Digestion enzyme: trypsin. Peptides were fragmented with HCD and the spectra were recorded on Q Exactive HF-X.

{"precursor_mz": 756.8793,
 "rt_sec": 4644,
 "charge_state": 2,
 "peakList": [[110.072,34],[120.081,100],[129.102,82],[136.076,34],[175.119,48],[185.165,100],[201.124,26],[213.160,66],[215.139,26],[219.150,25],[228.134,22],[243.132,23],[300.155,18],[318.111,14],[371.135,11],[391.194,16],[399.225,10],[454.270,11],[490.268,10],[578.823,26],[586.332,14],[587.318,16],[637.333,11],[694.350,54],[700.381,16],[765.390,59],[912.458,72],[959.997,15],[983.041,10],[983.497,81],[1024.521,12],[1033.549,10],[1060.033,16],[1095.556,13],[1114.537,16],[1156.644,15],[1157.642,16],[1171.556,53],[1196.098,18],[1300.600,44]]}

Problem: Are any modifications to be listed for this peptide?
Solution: No, nothing to report.

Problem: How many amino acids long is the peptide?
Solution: Length: 14 residues.

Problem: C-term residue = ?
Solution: Arginine (R)

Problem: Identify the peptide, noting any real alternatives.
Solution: VLEGMAFAGFVSER
Assignment confidence: 0.99

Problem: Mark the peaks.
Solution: 120.081 = F immonium | 175.119 = y_1 | 185.165 = a_2 | 213.160 = b_2 | 215.139 = internal-LE-CO | 243.132 = internal-LE | 300.155 = internal-LEG | 318.111 = internal-EGM | 391.194 = y_3 | 399.225 = b_4 | 637.333 = y_5 | 694.350 = y_6 | 765.390 = y_7 | 912.458 = y_8 | 983.497 = y_9 | 1114.537 = y_10 | 1171.556 = y_11 | 1300.600 = y_12

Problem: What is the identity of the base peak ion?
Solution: m/z 120.081 is assigned as F immonium, that is, the immonium ion of phenylalanine.